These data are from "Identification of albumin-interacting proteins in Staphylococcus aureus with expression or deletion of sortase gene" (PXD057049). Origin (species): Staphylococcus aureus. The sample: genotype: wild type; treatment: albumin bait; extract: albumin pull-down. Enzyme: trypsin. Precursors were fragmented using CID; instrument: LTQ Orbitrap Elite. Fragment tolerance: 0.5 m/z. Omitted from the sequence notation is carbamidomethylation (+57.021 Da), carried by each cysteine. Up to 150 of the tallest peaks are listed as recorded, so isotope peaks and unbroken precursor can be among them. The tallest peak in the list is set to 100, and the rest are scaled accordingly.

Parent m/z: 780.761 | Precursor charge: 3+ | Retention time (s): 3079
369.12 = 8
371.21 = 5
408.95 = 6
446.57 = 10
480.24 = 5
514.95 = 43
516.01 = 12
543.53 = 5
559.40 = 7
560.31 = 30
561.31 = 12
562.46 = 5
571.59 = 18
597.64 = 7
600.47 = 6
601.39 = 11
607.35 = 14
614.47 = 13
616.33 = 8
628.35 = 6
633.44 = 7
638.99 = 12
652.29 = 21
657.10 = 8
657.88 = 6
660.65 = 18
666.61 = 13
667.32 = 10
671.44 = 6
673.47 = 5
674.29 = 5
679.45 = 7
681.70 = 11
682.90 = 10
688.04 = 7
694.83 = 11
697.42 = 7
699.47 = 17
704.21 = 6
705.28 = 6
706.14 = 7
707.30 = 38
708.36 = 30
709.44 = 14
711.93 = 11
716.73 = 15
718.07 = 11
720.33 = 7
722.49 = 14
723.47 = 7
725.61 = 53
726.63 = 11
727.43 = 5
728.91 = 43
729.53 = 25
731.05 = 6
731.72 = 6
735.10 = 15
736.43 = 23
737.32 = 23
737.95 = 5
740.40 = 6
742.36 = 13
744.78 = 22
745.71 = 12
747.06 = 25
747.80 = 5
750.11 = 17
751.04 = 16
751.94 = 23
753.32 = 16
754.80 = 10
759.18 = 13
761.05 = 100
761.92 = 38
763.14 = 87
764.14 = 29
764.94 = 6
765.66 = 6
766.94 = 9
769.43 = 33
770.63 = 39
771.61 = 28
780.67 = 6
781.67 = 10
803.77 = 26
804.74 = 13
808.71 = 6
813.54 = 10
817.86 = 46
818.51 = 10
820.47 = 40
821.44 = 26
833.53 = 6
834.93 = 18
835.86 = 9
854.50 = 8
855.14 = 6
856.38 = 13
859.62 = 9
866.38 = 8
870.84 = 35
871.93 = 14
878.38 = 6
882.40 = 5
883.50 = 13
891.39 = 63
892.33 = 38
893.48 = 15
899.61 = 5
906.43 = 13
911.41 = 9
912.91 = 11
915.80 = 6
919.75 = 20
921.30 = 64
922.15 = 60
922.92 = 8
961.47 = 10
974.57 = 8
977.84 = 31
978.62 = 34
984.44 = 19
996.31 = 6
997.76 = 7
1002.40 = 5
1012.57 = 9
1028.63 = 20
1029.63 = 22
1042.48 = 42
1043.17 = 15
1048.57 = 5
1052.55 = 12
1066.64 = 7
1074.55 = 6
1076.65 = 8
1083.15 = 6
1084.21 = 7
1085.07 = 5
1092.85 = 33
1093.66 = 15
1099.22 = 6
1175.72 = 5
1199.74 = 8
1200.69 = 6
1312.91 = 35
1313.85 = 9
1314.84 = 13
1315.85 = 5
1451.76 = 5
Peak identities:
y(5)	560.31
y(6)	707.30
y(7)	820.47
y(8)	891.39
y(9)	1028.63
y(9)^2	514.95
y(10)^2	571.59
y(12)^2	706.14
y(13)^2	770.63
y(14)^2	834.93
y(15)^2	870.84
y(16)^2	921.30
y(17)^2	977.84
y(18)^2	1042.48
y(19)^2	1092.85
y(19)^3	728.91
b(6)	601.39
b(11)	1199.74
b(11)^2	600.47
b(12)	1312.91
b(12)^2	657.10
b(13)^2	725.61
b(14)^2	761.05
b(15)^2	817.86
b(17)^2	919.75
y(5) isotope	561.31
y(7) isotope	821.44
y(8) isotope	892.33
b(11) isotope	1200.69
b(12) isotope	1313.85
ID: GVTELTAEERLLHAIFGEKAR (very strong)
Calculated mass: 2339.2597 Da
Backbone bonds with an ion: 15 of 20
From protein: DNA-directed RNA polymerase subunit beta (rpoB, Q932F8)
Position in protein: 849-869
Precursor neutral mass: 2339.261 Da